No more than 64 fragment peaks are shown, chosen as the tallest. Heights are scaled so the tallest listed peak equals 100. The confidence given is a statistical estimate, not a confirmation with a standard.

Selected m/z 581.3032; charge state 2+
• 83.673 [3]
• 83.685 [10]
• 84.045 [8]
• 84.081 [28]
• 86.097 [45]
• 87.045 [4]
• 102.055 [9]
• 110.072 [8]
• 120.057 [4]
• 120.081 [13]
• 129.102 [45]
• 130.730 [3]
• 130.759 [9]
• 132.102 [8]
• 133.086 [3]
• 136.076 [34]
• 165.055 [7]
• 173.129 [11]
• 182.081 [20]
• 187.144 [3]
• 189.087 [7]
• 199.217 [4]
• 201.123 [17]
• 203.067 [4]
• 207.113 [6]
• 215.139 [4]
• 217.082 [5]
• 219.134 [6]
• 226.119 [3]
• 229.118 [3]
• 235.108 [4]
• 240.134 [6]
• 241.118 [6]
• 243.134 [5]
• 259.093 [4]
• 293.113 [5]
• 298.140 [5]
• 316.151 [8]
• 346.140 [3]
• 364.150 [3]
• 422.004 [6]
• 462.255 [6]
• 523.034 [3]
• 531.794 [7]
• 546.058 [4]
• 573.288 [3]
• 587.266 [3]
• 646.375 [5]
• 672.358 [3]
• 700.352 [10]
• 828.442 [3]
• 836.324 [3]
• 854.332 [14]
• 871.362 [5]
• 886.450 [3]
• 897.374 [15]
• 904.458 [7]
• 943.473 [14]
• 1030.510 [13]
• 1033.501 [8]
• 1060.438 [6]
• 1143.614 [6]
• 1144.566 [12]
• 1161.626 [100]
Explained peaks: 132.102 (y1), 219.134 (y2), 462.255 (y4), 646.375 (y6), 904.458 (y8), 1033.501 (y9), 587.266 (b5), 700.352 (b6), 828.442 (b7), 943.473 (b8), 1030.510 (b9), 201.123 (y2-H2O), 316.151 (y3-H2O), 886.450 (y8-H2O), 240.134 (b2-H2O), 241.118 (b2-NH3), 672.358 (a6), 84.045 (immonium E-H2O), 84.081 (immonium K-NH3), 86.097 (immonium L/I), 102.055 (immonium E)
Top candidate: KEEEALKDSL
Certainty: 99%
Other possibilities: none found
Modified residues: none
Elemental formula: C49H84N12O20
Mass error: -0.5 ppm
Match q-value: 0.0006
Source protein: Vitamin D3 receptor (VDR, P11473)
Protein's organism: Homo sapiens
Measured neutral mass: 1160.592 Da

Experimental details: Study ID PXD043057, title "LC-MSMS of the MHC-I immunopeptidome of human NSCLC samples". Material from Homo sapiens was analysed. Sample details: material: lung tumor tissue; clinical group: non-small cell lung carcinoma; extract: MHC class I immunoprecipitation (W6/32), eluted peptides. Digestion: none; peptides measured without protease treatment. Which instrument? orbitrap.